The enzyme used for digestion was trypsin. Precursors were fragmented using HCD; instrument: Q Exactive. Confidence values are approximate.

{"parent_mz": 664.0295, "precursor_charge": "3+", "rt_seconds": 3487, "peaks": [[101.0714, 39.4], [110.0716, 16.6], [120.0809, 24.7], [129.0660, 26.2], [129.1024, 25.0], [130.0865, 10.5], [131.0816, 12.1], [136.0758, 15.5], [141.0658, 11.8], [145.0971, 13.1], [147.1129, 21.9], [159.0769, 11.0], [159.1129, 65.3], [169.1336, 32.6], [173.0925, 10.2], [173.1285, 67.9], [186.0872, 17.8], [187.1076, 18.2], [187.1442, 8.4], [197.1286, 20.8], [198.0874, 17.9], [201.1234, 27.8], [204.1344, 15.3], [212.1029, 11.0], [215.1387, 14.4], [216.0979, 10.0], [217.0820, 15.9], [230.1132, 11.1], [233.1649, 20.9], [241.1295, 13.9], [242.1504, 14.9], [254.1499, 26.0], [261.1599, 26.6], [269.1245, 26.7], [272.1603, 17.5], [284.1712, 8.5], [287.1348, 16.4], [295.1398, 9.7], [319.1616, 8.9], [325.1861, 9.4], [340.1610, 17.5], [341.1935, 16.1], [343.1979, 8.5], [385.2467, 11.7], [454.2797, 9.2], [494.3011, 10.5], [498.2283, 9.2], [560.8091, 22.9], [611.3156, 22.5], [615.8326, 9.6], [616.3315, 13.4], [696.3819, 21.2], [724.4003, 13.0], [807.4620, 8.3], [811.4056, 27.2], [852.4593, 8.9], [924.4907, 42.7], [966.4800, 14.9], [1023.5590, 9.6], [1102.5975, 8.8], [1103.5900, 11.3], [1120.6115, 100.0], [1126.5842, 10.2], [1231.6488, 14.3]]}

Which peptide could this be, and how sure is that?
{"AGGTAGTLLQPVLDNQIGHK": "secure, 99%"}

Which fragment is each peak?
[(1120.6115, "y10"), (924.4907, "y8"), (101.0714, "a2"), (169.1336, "internal PV-CO"), (811.4056, "y7"), (269.1245, "b4-H2O"), (129.0660, "b2"), (254.1499, "internal GTL-H2O"), (129.1024, "y1-H2O"), (560.8091, "y10++"), (611.3156, "b8-H2O"), (147.1129, "y1"), (696.3819, "y6"), (197.1286, "internal PV"), (198.0874, "internal GGT-H2O"), (186.0872, "b3"), (272.1603, "internal GTL"), (340.1610, "b5-H2O"), (110.0716, "Imm-H"), (287.1348, "b4"), (341.1935, "y3"), (242.1504, "internal LQ"), (215.1387, "internal TL"), (1231.6488, "y11-NH3"), (616.3315, "y11-NH3++"), (145.0971, "internal TA-CO"), (724.4003, "b9-H2O"), (131.0816, "internal GT-CO"), (141.0658, "internal GT-H2O"), (385.2467, "internal GTLL"), (1103.5900, "y10-NH3"), (230.1132, "internal GTA"), (159.0769, "internal GT"), (212.1029, "internal GTA-H2O"), (130.0865, "y1-NH3"), (173.0925, "internal TA"), (216.0979, "internal GGT"), (615.8326, "y11-H2O++"), (1023.5590, "y9"), (325.1861, "internal QPV"), (454.2797, "y4"), (498.2283, "b7-H2O"), (1102.5975, "y10-H2O"), (284.1712, "y2"), (343.1979, "internal AGTL"), (187.1442, "internal TL-CO")]